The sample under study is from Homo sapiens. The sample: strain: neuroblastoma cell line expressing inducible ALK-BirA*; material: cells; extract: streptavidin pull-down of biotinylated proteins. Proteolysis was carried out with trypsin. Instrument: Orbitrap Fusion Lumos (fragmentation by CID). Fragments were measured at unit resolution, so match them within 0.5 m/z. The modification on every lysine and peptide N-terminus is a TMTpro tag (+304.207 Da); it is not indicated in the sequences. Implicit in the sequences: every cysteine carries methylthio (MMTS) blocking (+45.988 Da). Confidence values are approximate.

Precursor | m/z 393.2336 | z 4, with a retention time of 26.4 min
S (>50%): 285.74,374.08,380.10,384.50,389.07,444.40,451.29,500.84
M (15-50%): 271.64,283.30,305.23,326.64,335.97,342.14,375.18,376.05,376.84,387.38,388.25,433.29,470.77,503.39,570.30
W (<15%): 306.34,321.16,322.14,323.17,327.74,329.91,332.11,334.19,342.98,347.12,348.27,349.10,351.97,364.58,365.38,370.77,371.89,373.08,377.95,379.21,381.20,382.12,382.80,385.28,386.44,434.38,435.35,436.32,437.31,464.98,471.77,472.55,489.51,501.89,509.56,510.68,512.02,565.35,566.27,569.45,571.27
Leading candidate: QHLGQHNK - confident, 98%
Precursor error: +1.3 ppm | Intensity explained: 47% | Bonds covered: 6 of 7 | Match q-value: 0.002 | Organism: Homo sapiens | Precursor neutral mass: 1568.905 Da
Ion assignments: b2(2+) = 285.74, b4(2+) = 370.77, b7(3+) = 374.08, y7(3+) = 380.10, p-H2O(4+) = 389.07, b1 or y1-H2O = 433.29, y5(2+) = 444.40, y1 = 451.29, y6(2+) = 500.84, b6(2+) = 503.39, y2 = 565.35, y7(2+) = 569.45, b2 = 570.30